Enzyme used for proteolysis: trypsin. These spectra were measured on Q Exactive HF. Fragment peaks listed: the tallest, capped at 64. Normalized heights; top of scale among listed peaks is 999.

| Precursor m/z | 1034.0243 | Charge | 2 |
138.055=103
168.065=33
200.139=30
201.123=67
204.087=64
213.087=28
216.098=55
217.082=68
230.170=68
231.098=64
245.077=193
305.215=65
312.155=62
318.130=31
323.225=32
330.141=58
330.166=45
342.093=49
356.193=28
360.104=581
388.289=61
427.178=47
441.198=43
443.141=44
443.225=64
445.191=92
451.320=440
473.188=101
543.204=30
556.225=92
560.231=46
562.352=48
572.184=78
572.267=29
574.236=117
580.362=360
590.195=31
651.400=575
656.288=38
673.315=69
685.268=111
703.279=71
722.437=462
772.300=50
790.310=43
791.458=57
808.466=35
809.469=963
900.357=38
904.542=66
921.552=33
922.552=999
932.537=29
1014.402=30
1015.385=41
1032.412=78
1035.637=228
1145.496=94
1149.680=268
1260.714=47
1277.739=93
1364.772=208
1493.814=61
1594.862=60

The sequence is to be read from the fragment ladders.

Precursor m/z 1034.0243 at 2+ works out to 2066.034 Da neutral mass.

y series, C-terminal residue first, counted from water plus a proton (19.018):
y1 451.320: +432.302 = K(+304.21)
y2 580.362: +129.042 = E
y3 651.400: +71.038 = A
y4 722.437: +71.037 = A
y5 809.469: +87.032 = S
y6 922.552: +113.083 = L/I
y7 1035.637: +113.085 = L/I
y8 1149.680: +114.043 = N
y9 1277.739: +128.059 = Q
y10 1364.772: +87.033 = S
y11 1493.814: +129.042 = E
y12 1594.862: +101.048 = T
Last y ion to whole peptide (MH+): 472.18 = an unresolved gap

b series, N-terminal end first, starting from the mass of a proton (1.007):
b2 245.077: +244.070 = possibly D + E, or M(+15.99) + P (order not shown)
b3 360.104: +115.027 = D
b4 473.188: +113.084 = L/I
b5 574.236: +101.048 = T
b6 703.279: +129.043 = E
b7 790.310: +87.031 = S
b9 1032.412: +242.102 = possibly N + Q (order not shown)
b10 1145.496: +113.084 = L/I

These steps get as far as [244.070 Da]DLTESQNLLSAAEK(tmtpro), leaving the gaps open. Mass does not tell L from I, so L stands for either.

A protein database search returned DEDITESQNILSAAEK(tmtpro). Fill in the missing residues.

DE accounts for the 244.070 gap (calc. 244.070).
The whole peptide comes to 2066.034 Da, against 2066.034 measured.

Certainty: almost certain
Interpreted peaks: 201.123 -> internal-LS | 213.087 -> internal-TE-H2O | 216.098 -> internal-SQ | 217.082 -> a(2)+ | 231.098 -> internal-TE | 245.077 -> b(2)+ | 305.215 -> tag ion | 312.155 -> internal-DIT-H2O | 318.130 -> internal-TES | 330.141 -> internal-SQN | 330.166 -> internal-DIT | 342.093 -> b(3)-H2O+ | 356.193 -> internal-QNI | 360.104 -> b(3)+ | 443.225 -> internal-SQNI | 445.191 -> a(4)+ | 451.320 -> y(1)+ | 473.188 -> b(4)+ | 556.225 -> b(5)-H2O+ | 562.352 -> y(2)-H2O+ | 574.236 -> b(5)+ | 580.362 -> y(2)+ | 651.400 -> y(3)+ | 685.268 -> b(6)-H2O+ | 703.279 -> b(6)+ | 722.437 -> y(4)+ | 772.300 -> b(7)-H2O+ | 790.310 -> b(7)+ | 791.458 -> y(5)-H2O+ | 809.469 -> y(5)+ | 900.357 -> b(8)-H2O+ | 904.542 -> y(6)-H2O+ | 922.552 -> y(6)+ | 1014.402 -> b(9)-H2O+ | 1015.385 -> b(9)-NH3+ | 1032.412 -> b(9)+ | 1035.637 -> y(7)+ | 1145.496 -> b(10)+ | 1149.680 -> y(8)+ | 1260.714 -> y(9)-NH3+ | 1277.739 -> y(9)+ | 1364.772 -> y(10)+ | 1493.814 -> y(11)+ | 1594.862 -> y(12)+